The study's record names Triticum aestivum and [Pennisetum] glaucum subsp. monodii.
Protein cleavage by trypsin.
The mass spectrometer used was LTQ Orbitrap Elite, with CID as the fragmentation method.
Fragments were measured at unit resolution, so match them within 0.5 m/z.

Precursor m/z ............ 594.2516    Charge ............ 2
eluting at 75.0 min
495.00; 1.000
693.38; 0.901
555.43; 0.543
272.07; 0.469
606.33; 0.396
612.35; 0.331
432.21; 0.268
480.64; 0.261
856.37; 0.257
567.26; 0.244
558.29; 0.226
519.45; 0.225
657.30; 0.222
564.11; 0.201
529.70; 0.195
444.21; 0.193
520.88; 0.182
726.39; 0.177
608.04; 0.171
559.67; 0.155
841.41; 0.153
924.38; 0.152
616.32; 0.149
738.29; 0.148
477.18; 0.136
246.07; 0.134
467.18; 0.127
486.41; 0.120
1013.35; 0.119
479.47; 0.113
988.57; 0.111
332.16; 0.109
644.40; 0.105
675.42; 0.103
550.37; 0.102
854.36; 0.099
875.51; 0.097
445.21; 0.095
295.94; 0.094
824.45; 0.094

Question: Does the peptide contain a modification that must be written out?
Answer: Yes, list acetylation on the N-terminus.

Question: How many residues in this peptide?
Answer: It contains 10 residues.

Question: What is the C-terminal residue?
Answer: Residue: arginine (R).

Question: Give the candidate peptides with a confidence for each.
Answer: [Acetyl]-SSDYSSSWAR
Confidence: 99%

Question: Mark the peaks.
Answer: {"y2": 246.07, "b3": 332.16, "y3": 432.21, "a4": 467.18, "b4-H2O": 477.18, "y8^2": 486.41, "b4": 495.00, "y9^2": 529.70, "b5-H2O": 564.11, "y5": 606.33, "y6": 693.38, "b7-H2O": 738.29, "y7": 856.37, "b8-H2O": 924.38, "b9": 1013.35}

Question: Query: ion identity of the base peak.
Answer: Identity of m/z 495.00: b4 - the first 4 residues (SSDY), charge 1+.